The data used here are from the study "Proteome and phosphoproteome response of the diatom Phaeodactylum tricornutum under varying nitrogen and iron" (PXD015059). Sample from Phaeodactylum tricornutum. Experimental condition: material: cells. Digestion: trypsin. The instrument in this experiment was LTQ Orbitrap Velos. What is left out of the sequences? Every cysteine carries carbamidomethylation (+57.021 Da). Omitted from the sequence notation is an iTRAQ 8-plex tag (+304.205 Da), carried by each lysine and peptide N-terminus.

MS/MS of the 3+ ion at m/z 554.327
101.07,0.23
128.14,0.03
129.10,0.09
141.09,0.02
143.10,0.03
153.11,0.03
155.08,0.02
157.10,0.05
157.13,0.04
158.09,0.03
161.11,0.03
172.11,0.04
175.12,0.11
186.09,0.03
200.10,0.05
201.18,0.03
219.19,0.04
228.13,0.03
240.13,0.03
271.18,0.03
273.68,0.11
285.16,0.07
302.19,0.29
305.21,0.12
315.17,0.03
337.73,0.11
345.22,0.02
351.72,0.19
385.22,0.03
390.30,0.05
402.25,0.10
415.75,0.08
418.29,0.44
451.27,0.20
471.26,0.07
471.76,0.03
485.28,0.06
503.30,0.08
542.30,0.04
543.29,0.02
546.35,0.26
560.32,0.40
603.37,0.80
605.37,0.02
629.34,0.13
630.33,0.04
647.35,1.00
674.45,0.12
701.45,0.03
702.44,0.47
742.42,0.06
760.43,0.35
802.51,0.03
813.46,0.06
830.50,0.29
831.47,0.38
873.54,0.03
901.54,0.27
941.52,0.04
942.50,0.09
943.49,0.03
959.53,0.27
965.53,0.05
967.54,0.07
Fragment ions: imm. Q 101.07; int GV-CO 129.10; int GV 157.10; y1-NH3 158.09; int QA-CO 172.11; y1 175.12; int QG 186.09; int QA 200.10; int VQ 228.13; y2-NH3 271.18; int QGV 285.16; y7-H2O²⁺ 315.17; y3 345.22; y4-NH3 385.22; a1 390.30; y4 402.25; b1 418.29; y10-H2O²⁺ 471.26; y10-NH3²⁺ 471.76; y5-H2O 485.28; y5 503.30; y6-H2O 542.30; y6-NH3 543.29; b2 546.35; y6 560.32; b3 603.37; y7-H2O 629.34; y7-NH3 630.33; y7 647.35; a4 674.45; b4 702.44; y8-H2O 742.42; y8 760.43; y9-H2O 813.46; b5 830.50; y9 831.47; a6 873.54; b6 901.54; y10-H2O 941.52; y10-NH3 942.50; y10 959.53
Candidate sequences: {"IQGVQALSGTGGLR": "confident"}
Mods: only the fixed ones
Share of listed intensity explained: 81%
Backbone bonds with an ion: 12 of 13
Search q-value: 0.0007
Source protein: Aspartate aminotransferase (PTTT1_LOCUS37466, A0A8J9X9Q8)
Residues: 27-40
Residues the ladder does not order: G12-L13